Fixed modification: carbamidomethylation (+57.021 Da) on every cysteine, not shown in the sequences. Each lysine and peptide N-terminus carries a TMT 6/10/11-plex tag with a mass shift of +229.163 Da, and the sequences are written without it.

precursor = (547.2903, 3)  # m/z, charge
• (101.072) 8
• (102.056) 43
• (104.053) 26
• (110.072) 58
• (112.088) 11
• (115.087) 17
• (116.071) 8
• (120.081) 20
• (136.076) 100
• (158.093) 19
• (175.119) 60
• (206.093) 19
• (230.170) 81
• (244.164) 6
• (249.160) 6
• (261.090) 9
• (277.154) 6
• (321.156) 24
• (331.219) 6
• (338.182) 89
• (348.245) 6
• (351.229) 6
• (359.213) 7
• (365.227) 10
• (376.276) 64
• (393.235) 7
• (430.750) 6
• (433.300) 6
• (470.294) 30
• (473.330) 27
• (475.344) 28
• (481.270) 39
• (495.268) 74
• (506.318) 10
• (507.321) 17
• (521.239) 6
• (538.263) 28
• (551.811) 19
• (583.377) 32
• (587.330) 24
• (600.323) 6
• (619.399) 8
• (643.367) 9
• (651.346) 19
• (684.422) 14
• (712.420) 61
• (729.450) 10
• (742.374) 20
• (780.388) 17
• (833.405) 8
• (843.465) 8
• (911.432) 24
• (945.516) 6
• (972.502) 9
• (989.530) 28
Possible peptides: {"TRLEMEIAEYR": "confident"}
Modified residues: only the fixed ones | Chemical formula: C68[13C]4H119N18[15N]O22S | Precursor error: -6.8 ppm | Cleavages seen: 9 of 10 | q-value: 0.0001 | Precursor neutral mass: 1638.849 Da | Order not fixed by the main ion series: L3-E4
Annotated peaks:
| m/z | ion |
|---|---|
| 102.056 | imm E |
| 104.053 | imm M |
| 112.088 | imm R-NH3 |
| 136.076 | imm Y |
| 158.093 | y_1-NH3 |
| 175.119 | y_1 |
| 230.170 | intact tag |
| 244.164 | b_2 2+ |
| 261.090 | EM internal |
| 321.156 | y_2-NH3 |
| 331.219 | b_1 |
| 338.182 | y_2 |
| 365.227 | b_4 2+ |
| 430.750 | b_5 2+ |
| 470.294 | b_2-NH3 |
| 495.268 | b_6 2+ |
| 521.239 | y_4-NH3 |
| 538.263 | y_4 |
| 551.811 | b_7 2+ |
| 583.377 | b_3-NH3 |
| 587.330 | b_8 2+ |
| 651.346 | y_5 |
| 712.420 | b_4-NH3 |
| 729.450 | b_4 |
| 780.388 | y_6 |
| 843.465 | b_5-NH3 |
| 911.432 | y_7 |
| 972.502 | b_6-NH3 |
| 989.530 | b_6 |

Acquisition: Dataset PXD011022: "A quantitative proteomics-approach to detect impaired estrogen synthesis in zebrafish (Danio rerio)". Source organism: Danio rerio. The sample: material: liver; time: 21 days exposure. The proteins were cleaved with trypsin. Acquisition was done on Q Exactive.